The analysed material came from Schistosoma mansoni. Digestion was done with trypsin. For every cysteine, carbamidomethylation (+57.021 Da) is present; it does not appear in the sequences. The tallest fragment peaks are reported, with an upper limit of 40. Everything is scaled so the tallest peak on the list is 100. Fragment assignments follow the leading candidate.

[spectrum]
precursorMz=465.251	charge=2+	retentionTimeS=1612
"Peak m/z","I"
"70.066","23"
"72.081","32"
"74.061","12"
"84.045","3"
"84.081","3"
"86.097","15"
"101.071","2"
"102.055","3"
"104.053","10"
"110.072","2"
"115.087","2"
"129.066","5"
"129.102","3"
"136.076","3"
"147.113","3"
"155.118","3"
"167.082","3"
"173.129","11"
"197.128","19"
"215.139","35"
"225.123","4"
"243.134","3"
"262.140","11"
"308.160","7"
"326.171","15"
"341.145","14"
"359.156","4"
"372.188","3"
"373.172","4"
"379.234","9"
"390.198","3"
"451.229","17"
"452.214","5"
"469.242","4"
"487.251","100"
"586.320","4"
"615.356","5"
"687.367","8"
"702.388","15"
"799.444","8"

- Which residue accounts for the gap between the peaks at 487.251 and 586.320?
  gap=99.069; residue=valine (V); residue mass=99.068

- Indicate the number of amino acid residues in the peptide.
  The peptide has 8 residues.

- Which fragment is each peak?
  147.113	y_1 +K
262.140	y_2 +D
390.198	y_3 +Q
487.251	y_4 +P
586.320	y_5 +V
687.367	y_6 +T
243.134	b_2 +EI
129.102	y_1-H2O
372.188	y_3-H2O
373.172	y_3-NH3
469.242	y_4-H2O
225.123	b_2-H2O
326.171	b_3-H2O
102.055	a_1
215.139	a_2
197.128	internal VP
341.145	internal PQD
70.066	P immonium
72.081	V immonium
74.061	T immonium
84.045	E-H2O immonium
84.081	K-NH3 immonium
86.097	L/I immonium
101.071	Q immonium

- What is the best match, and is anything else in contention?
  EITVPQDK
Match confidence: 99%

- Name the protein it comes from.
  Reticulon-like protein (A0A3Q0KD50), residues 94 to 101.

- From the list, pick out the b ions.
  b2.